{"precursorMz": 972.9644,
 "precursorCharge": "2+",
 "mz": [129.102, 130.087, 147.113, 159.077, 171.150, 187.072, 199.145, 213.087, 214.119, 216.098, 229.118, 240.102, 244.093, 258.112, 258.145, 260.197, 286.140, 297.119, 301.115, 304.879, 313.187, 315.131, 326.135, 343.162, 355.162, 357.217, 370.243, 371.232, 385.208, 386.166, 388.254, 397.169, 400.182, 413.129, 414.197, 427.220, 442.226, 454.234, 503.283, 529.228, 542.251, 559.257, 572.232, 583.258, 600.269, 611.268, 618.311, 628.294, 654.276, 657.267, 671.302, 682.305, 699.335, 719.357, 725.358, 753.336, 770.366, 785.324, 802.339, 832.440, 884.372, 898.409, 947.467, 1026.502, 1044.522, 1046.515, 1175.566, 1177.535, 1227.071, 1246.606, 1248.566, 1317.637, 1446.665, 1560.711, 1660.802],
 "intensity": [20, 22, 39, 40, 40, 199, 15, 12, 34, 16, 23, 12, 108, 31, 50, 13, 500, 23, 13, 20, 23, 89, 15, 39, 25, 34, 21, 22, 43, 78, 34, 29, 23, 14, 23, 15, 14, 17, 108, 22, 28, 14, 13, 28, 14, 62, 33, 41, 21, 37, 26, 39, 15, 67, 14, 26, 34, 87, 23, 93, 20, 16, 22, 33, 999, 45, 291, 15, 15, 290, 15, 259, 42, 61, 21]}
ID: GEVVNEAAMPDLTDDQLK
How sure: confident, 99%
Next best: none in contention
Molecular formula: C81H133N21O32S
Calculated monoisotopic mass: 1943.9146 Da
Intensity explained: 86%
Cleavages seen: 16 of 17
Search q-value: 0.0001
Source protein: Pyruvate dehydrogenase E1 component subunit alpha (pdhA, P21881)
Protein positions: 33-50
Protein's organism: Bacillus subtilis
Neutral mass: 1943.914 Da
Explained peaks: {"129.102": "y1-H2O", "130.087": "y1-NH3", "147.113": "y1", "159.077": "a2", "171.150": "internal VV-CO", "187.072": "b2", "199.145": "internal VV", "213.087": "internal PD", "214.119": "internal VN", "216.098": "internal NE-CO", "229.118": "internal EV", "244.093": "internal NE", "258.145": "a3", "260.197": "y2", "286.140": "b3", "297.119": "internal NEA-H2O", "313.187": "internal VVN", "315.131": "internal NEA", "343.162": "internal VNE", "357.217": "a4", "370.243": "y3-H2O", "371.232": "y3-NH3", "385.208": "b4", "386.166": "internal NEAA", "388.254": "y3", "414.197": "internal VNEA", "427.220": "internal PDLT", "503.283": "y4", "611.268": "b6-NH3", "618.311": "y5", "628.294": "b6", "682.305": "b7-NH3", "699.335": "b7", "719.357": "y6", "753.336": "b8-NH3", "770.366": "b8", "832.440": "y7", "884.372": "b9-NH3", "947.467": "y8", "1026.502": "y9-H2O", "1044.522": "y9", "1175.566": "y10", "1246.606": "y11", "1317.637": "y12", "1446.665": "y13", "1560.711": "y14"}

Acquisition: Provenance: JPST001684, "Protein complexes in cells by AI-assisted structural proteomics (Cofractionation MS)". Material from Bacillus subtilis subsp. subtilis str. 168 was analysed. The sample: strain: 168. Protease for the digest: trypsin. Data acquired on Q Exactive.